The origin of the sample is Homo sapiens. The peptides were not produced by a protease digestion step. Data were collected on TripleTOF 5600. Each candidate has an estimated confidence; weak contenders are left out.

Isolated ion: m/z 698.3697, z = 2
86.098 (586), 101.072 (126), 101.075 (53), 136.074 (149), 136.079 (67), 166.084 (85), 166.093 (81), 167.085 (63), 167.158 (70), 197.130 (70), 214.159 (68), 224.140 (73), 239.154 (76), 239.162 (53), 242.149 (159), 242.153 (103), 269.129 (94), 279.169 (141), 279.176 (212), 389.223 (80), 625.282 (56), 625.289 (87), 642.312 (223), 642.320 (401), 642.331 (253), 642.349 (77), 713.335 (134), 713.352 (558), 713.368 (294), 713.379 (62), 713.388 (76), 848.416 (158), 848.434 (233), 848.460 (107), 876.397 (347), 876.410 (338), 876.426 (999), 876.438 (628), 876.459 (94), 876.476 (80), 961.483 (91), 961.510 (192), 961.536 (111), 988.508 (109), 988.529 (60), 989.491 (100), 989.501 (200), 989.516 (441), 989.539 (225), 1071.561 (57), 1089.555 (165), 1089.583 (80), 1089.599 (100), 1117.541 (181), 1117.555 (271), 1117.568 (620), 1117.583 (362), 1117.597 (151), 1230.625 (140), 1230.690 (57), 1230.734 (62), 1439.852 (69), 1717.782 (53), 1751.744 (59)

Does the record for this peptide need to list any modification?
No modification to report.

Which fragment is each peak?
imm(L/I) = 86.098, imm(Q) = 101.072, imm(Y) = 136.074, y1 = 166.084, b2-17 = 269.129, y2 = 279.169, b5-17 = 625.289, b5 = 642.320, b6 = 713.352, b7 = 876.426, a8 = 961.510, b8 = 989.501, b9 = 1117.568, b10 = 1230.625

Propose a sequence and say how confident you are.
- REIQDAYLQLF: firm